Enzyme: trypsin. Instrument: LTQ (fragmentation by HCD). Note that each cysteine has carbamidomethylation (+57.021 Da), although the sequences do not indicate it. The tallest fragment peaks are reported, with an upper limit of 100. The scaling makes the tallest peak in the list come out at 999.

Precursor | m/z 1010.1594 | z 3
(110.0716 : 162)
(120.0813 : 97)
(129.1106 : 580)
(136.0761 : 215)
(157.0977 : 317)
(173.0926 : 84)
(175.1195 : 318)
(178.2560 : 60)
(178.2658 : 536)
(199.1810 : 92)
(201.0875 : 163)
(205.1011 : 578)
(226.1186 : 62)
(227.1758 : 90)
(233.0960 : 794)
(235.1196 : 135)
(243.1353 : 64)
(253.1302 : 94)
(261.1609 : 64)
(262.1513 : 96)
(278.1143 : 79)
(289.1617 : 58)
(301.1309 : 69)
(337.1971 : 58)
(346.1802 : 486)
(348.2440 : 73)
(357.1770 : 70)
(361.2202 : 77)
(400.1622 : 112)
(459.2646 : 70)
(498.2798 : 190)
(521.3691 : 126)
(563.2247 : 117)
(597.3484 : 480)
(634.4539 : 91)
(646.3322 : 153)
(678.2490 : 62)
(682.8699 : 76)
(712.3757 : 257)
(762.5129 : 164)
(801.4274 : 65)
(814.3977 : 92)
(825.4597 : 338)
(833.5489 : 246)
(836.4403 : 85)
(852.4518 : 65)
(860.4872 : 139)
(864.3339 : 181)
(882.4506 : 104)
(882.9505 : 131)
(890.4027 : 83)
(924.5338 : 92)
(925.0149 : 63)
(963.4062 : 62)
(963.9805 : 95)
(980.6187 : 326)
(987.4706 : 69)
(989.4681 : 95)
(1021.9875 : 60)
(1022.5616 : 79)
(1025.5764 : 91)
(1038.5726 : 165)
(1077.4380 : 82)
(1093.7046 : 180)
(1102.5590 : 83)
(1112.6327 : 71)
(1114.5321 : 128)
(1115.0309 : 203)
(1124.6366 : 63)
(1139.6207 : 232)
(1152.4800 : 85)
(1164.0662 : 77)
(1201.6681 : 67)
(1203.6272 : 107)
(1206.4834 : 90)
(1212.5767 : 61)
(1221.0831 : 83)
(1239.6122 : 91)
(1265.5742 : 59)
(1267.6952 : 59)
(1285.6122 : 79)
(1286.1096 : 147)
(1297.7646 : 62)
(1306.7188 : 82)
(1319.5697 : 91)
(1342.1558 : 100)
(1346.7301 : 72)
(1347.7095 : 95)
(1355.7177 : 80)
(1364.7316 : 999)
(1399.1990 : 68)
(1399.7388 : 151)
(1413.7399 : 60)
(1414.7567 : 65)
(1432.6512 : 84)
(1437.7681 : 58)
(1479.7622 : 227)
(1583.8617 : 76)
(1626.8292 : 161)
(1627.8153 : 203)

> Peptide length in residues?
It has 25 residues.

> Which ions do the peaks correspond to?
110.0716,imm H
120.0813,imm F
136.0761,imm Y
175.1195,y1
199.1810,LL-28 internal
205.1011,a2
226.1186,PQ internal
227.1758,LL internal
233.0960,b2
243.1353,LE internal
262.1513,y2
301.1309,YH internal
346.1802,b3
357.1770,LEN internal
361.2202,y3
400.1622,HFD internal
459.2646,b4
498.2798,y4
563.2247,DYHF internal
597.3484,y5
682.8699,y12^2+
712.3757,y6
801.4274,b7
825.4597,y7
882.4506,y15^2+
882.9505,y15^2+ M+1
924.5338,y8
963.9805,y16^2+
1038.5726,y9
1114.5321,y18^2+
1115.0309,y18^2+ M+1
1139.6207,y10
1164.0662,y19^2+
1212.5767,y20-17^2+
1221.0831,y20^2+
1285.6122,y21^2+
1286.1096,y21^2+ M+1
1342.1558,y22^2+
1346.7301,y12-18
1347.7095,y12-17
1364.7316,y12
1479.7622,y13
1626.8292,y14

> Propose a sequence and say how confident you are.
TMLLENVWDYHFDPQTNVIDVHVSR
P(correct): 99%

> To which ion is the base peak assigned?
m/z 1364.7316 is due to y12, that is, the last 12 residues (PQTNVIDVHVSR), charge 1+.

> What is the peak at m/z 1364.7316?
mz=1364.7316; ion=y12; description=the last 12 residues (PQTNVIDVHVSR), charge 1+

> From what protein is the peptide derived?
Two-component response regulator protein (ragA, Q2KAN7), residues 199 to 223.

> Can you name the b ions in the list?
b2, b3, b4 and b7.